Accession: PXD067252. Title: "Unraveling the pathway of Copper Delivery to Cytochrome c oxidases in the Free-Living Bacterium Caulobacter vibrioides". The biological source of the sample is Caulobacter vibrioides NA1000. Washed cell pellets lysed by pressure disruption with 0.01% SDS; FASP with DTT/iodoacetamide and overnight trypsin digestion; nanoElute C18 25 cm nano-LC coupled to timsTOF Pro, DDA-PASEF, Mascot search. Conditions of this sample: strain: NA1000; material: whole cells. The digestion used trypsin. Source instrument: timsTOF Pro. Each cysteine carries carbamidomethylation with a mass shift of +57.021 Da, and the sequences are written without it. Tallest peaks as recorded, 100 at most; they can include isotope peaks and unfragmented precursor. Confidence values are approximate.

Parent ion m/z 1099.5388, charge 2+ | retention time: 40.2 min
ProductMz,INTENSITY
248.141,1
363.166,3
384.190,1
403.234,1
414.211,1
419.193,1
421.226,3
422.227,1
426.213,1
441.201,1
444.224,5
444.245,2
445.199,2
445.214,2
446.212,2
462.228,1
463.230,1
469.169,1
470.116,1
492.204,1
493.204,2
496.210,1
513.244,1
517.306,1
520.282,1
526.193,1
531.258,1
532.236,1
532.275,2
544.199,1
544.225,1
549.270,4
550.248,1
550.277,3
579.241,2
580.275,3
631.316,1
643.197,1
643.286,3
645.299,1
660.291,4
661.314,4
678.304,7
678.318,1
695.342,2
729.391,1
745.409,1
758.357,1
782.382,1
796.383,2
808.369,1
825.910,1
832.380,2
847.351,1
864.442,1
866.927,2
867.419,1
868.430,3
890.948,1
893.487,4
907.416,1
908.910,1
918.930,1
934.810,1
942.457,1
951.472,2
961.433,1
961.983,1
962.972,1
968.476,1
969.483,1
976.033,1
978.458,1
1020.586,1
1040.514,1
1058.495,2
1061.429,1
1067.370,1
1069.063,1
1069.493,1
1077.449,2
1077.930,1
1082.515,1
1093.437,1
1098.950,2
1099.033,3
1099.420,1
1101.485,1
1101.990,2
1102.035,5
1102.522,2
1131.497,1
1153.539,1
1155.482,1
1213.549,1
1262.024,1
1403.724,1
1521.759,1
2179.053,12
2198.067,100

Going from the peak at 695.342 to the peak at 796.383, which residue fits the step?
The distance between the peaks is 101.041, which fits the residue mass of threonine (T), 101.048.

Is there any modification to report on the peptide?
Negative.

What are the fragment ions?
419.193 (y3), 532.275 (y4), 695.342 (y5), 796.383 (y6), 968.476 (y8), 961.983 (y18++), 363.166 (b3), 462.228 (b4), 549.270 (b5), 678.304 (b6), 832.380 (b8), 444.224 (b4-H2O), 445.214 (b4-NH3), 531.258 (b5-H2O), 532.236 (b5-NH3), 660.291 (b6-H2O), 1213.549 (b12-NH3), 248.141 (a2), 2198.067 (prec), 550.277 (b5 isotope), 969.483 (y8 isotope)

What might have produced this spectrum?
QFSVSEPGGEVLTATYLEDR - 95%

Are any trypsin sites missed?
There are none.

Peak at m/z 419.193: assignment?
That's y3 at m/z 419.193, in other words the last 3 residues (EDR), charge 1+.

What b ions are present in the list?
b3, b4, b5, b6 and b8.